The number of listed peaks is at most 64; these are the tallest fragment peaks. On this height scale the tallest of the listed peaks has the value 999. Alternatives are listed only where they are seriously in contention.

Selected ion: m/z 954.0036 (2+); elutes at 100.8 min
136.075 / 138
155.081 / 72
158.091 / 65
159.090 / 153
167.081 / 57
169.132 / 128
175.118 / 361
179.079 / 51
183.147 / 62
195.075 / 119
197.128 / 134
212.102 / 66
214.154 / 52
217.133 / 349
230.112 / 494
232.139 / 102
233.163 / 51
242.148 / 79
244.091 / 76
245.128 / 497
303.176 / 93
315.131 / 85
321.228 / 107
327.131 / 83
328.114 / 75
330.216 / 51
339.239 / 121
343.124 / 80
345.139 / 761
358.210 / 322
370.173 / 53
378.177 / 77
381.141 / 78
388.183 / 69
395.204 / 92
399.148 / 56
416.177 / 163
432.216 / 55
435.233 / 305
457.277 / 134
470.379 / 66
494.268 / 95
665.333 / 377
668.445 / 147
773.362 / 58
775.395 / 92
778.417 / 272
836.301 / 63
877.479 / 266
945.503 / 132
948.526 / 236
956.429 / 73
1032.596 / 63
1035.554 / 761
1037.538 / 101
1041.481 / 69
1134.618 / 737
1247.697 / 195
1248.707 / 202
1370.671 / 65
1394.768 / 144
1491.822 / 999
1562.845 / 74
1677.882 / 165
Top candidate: TQDAPFIVSAVLGNVYGR
Match confidence: very high
Other contenders: none in contention
Chemical formula: C86H135N23O26
Calculated monoisotopic mass: 1905.9949 Da
Mass error: -1.2 ppm
Share of listed intensity explained: 75%
Peak annotations:
136.075 / 138 [immonium Y]
155.081 / 72 [none]
158.091 / 65 [y1-NH3]
159.090 / 153 [none]
167.081 / 57 [none]
169.132 / 128 [none]
175.118 / 361 [y1]
179.079 / 51 [none]
183.147 / 62 [none]
195.075 / 119 [none]
197.128 / 134 [none]
212.102 / 66 [b2-H2O]
214.154 / 52 [none]
217.133 / 349 [int(PF-CO)]
230.112 / 494 [b2]
232.139 / 102 [y2]
233.163 / 51 [none]
242.148 / 79 [none]
244.091 / 76 [int(QD)]
245.128 / 497 [int(PF)]
303.176 / 93 [none]
315.131 / 85 [int(QDA)]
321.228 / 107 [none]
327.131 / 83 [b3-H2O]
328.114 / 75 [b3-NH3]
330.216 / 51 [none]
339.239 / 121 [none]
343.124 / 80 [none]
345.139 / 761 [b3]
358.210 / 322 [int(PFI)]
370.173 / 53 [none]
378.177 / 77 [y3-NH3]
381.141 / 78 [none]
388.183 / 69 [a4]
395.204 / 92 [y3]
399.148 / 56 [b4-NH3]
416.177 / 163 [b4]
432.216 / 55 [none]
435.233 / 305 [none]
457.277 / 134 [int(PFIV)]
470.379 / 66 [none]
494.268 / 95 [y4]
665.333 / 377 [y6]
668.445 / 147 [none]
773.362 / 58 [none]
775.395 / 92 [none]
778.417 / 272 [y7]
836.301 / 63 [none]
877.479 / 266 [y8]
945.503 / 132 [none]
948.526 / 236 [y9]
956.429 / 73 [none]
1032.596 / 63 [none]
1035.554 / 761 [y10]
1037.538 / 101 [none]
1041.481 / 69 [none]
1134.618 / 737 [y11]
1247.697 / 195 [y12]
1248.707 / 202 [y12 M+1]
1370.671 / 65 [none]
1394.768 / 144 [y13]
1491.822 / 999 [y14]
1562.845 / 74 [y15]
1677.882 / 165 [y16]

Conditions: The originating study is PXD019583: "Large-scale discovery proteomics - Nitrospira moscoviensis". Organism: Nitrospira moscoviensis. Proteins were digested with trypsin. The peptides were measured on Q Exactive.